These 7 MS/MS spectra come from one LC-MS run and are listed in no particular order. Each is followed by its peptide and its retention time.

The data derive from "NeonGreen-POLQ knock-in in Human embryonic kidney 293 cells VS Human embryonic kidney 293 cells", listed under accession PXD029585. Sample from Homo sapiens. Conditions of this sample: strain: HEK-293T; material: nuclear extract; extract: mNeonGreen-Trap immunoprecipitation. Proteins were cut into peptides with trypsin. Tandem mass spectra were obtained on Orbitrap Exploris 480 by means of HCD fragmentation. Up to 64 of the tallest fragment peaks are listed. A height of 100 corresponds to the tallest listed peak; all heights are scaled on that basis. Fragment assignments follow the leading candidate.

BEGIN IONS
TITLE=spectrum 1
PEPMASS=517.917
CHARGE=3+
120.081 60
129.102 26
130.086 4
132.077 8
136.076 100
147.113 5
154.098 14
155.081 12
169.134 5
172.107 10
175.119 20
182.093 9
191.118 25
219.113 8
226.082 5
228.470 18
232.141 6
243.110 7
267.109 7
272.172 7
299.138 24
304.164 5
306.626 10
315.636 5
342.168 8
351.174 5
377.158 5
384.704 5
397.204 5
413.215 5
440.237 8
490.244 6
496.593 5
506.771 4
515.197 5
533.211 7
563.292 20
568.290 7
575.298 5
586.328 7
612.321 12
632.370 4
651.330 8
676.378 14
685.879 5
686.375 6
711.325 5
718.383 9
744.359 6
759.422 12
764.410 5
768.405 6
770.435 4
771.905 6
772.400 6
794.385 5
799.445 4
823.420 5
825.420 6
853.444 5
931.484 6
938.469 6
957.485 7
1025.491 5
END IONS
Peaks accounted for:
175.12 y1
272.17 y2
563.29 y4
676.38 y5
823.42 y6
267.11 b2
533.21 b4
315.64 b5²⁺
515.20 b4-H2O
306.63 b5-H2O²⁺
711.33 b6-H2O
136.08 Y immonium
Sequence: EHHEPVM[+15.9949]IYQPR
Conf.: 99%
tR = 29.9 min

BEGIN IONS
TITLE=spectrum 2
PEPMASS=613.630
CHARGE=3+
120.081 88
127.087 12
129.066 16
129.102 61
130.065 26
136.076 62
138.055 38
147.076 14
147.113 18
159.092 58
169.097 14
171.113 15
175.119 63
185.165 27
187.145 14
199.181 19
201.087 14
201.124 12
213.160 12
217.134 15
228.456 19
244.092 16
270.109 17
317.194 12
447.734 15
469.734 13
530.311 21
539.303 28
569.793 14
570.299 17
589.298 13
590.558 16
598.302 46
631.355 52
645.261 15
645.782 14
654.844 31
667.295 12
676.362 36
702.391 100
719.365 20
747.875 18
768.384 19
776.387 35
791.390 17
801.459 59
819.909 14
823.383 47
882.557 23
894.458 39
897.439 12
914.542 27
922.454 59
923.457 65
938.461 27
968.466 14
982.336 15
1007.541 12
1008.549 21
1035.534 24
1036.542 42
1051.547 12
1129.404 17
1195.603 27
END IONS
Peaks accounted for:
175.12 y1
539.30 y4
676.36 y5
791.39 y6
938.46 y7
469.73 y7²⁺
1051.55 y8
569.79 y9²⁺
1195.60 y10
598.30 y10²⁺
654.84 y11²⁺
719.37 y12²⁺
747.88 y13²⁺
776.39 y14²⁺
819.91 y15²⁺
201.09 b2
589.30 y10-H2O²⁺
270.11 b3-H2O
244.09 int(GGE)
120.08 F immonium
570.30 y9²⁺ M+1
Sequence: [+42.0106]-ASSGGELGSLFDHHVQR
Conf.: 99%
Likely interfering peptide: GFRNGSFGVLVATNVAAR, charge 3, m/z 612.67; its peaks: y3 317.19, y6 631.36, y7 702.39, y8 801.46, b8 823.38, y9 914.54, b9 922.45, b10 1035.53
tR = 59.1 min

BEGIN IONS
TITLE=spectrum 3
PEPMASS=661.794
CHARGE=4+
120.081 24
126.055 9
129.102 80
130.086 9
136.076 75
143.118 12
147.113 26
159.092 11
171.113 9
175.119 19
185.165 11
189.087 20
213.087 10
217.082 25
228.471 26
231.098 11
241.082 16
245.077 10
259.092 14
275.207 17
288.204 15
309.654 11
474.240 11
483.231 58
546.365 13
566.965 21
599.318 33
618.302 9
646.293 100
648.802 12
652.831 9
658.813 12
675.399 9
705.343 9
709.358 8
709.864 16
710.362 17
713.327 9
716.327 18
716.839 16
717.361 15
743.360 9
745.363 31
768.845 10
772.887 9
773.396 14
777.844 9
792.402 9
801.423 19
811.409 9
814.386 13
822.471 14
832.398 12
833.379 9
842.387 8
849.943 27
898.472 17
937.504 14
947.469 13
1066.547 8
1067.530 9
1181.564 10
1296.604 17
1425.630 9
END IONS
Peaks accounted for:
147.11 y1
275.21 y2
546.37 y5
675.40 y6
822.47 y7
937.50 y8
1066.55 y9
1181.56 y10
1296.60 y11
648.80 y11²⁺
1425.63 y12
713.33 y12²⁺
777.84 y13²⁺
483.23 b4
646.29 b5
745.36 b6
832.40 b7
129.10 y1-H2O
130.09 y1-NH3
768.85 y13-H2O²⁺
814.39 b7-H2O
618.30 a5
143.12 int(AV-CO)
171.11 int(AV)
189.09 int(SE-CO)
213.09 int(PD)
217.08 int(SE)
231.10 int(ET)
241.08 int(EE-H2O)
245.08 int(ED)
259.09 int(EE)
120.08 F immonium
136.08 Y immonium
Sequence: NRPDYVSEEEEDDEDFETAVKK
Conf.: 99%
tR = 47.7 min

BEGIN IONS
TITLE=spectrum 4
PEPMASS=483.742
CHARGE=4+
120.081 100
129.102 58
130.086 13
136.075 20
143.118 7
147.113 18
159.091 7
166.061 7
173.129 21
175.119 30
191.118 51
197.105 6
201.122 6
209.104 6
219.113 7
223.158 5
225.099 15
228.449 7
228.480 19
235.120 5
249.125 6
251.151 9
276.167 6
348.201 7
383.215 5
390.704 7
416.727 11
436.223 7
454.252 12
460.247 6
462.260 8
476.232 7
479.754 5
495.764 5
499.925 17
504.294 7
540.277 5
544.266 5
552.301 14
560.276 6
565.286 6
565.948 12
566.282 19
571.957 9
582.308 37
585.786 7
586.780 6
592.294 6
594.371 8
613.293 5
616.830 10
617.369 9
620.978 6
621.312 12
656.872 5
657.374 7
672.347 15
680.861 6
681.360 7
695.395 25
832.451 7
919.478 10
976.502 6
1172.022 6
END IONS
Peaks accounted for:
175.12 y1
383.22 y3
454.25 y4
582.31 y5
695.40 y6
348.20 y6²⁺
832.45 y7
416.73 y7²⁺
919.48 y8
460.25 y8²⁺
495.76 y9²⁺
552.30 y10²⁺
616.83 y11²⁺
680.86 y12²⁺
499.93 y13³⁺
571.96 y15³⁺
620.98 y16³⁺
219.11 b2
565.29 y5-NH3
672.35 y12-NH3²⁺
191.12 a2
197.11 int(SH-CO)
209.10 int(AH)
225.10 int(SH)
251.15 int(HL)
120.08 F immonium
621.31 y16³⁺ M+1
681.36 y12²⁺ M+1
Sequence: AFESHQELASHLQAHAR
Conf.: 99%
tR = 30.8 min

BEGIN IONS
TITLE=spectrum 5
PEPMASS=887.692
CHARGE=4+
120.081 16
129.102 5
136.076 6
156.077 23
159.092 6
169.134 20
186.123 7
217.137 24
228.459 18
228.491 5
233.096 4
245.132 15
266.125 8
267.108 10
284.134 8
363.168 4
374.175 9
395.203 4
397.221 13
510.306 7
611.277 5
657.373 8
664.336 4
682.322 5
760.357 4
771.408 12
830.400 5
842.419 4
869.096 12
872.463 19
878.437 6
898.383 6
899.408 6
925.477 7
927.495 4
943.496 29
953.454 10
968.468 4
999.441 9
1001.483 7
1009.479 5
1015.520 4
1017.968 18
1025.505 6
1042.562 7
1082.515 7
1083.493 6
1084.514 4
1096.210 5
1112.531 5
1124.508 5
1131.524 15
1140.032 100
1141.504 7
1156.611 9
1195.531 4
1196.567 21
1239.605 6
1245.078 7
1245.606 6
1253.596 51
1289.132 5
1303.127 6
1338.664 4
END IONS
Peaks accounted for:
156.08 y1
284.13 y2
397.22 y3
510.31 y4
657.37 y5
771.41 y6
872.46 y7
943.50 y8
1042.56 y9
1156.61 y10
245.13 b2
374.18 b3
1009.48 b9
1124.51 b10
1195.53 b11
968.47 b18²⁺
1025.51 b19²⁺
1082.52 b20²⁺
1140.03 b21²⁺
760.36 b21³⁺
1196.57 b22²⁺
1253.60 b23²⁺
1303.13 b24²⁺
869.10 b24³⁺
1338.66 b25²⁺
266.13 y2-H2O
267.11 y2-NH3
925.48 y8-H2O
1131.52 b21-NH3²⁺
1245.08 b23-NH3²⁺
217.14 a2
363.17 int(TNF)
120.08 F immonium
Sequence: LMEMGFSRGDALEALRASNNDLNVATNFLLQH
Conf.: 99%
tR = 93.8 min

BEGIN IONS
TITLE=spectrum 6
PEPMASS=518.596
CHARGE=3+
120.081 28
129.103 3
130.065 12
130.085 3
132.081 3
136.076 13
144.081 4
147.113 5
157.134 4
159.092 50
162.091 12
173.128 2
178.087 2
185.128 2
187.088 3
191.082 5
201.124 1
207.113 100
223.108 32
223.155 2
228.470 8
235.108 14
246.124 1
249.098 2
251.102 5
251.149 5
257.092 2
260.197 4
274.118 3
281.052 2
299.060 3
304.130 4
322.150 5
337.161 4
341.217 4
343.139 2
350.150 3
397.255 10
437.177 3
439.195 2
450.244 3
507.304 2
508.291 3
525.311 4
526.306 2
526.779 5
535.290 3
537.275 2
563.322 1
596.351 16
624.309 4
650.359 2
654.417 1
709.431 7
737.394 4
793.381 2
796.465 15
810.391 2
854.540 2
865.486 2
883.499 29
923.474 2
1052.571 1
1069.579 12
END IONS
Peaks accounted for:
147.11 y1
260.20 y2
397.26 y3
525.31 y4
596.35 y5
709.43 y6
796.47 y7
883.50 y8
1069.58 y9
535.29 y9²⁺
235.11 b2
129.10 y1-H2O
130.09 y1-NH3
507.30 y4-H2O
508.29 y4-NH3
865.49 y8-H2O
526.78 y9-NH3²⁺
304.13 b3-H2O
207.11 a2
157.13 int(LA-CO)
173.13 int(SL-CO)
185.13 int(LA)
201.12 int(SL)
223.11 int(SY-CO)
223.16 int(HL-CO)
246.12 int(WS-CO)
251.10 int(SY)
251.15 int(HL)
274.12 int(WS)
337.16 int(AQH)
350.15 int(YW)
450.24 int(LAQH)
120.08 F immonium
136.08 Y immonium
159.09 W immonium
Sequence: SFSYWSSLAQHLK
Conf.: 99%
tR = 68.0 min

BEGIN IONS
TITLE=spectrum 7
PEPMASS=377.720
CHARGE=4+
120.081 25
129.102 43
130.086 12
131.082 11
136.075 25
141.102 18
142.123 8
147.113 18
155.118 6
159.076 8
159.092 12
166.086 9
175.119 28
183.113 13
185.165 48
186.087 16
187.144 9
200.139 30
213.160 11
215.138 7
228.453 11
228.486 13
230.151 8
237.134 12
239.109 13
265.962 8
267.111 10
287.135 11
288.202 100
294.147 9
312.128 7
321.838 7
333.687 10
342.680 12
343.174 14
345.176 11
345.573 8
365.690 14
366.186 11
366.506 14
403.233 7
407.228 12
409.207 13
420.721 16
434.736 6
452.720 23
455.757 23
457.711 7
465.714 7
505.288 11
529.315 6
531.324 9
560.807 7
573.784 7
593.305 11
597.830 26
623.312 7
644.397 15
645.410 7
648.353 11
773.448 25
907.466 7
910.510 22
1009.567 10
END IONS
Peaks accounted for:
175.12 y1
288.20 y2
403.23 y3
531.32 y4
644.40 y5
773.45 y6
910.51 y7
455.76 y7²⁺
1009.57 y8
505.29 y8²⁺
597.83 y10²⁺
648.35 y11²⁺
213.16 b2
560.81 y9-NH3²⁺
185.17 a2
287.14 int(TGQ)
Sequence: VLTGQVHELKDLR
Conf.: 99%
tR = 37.9 min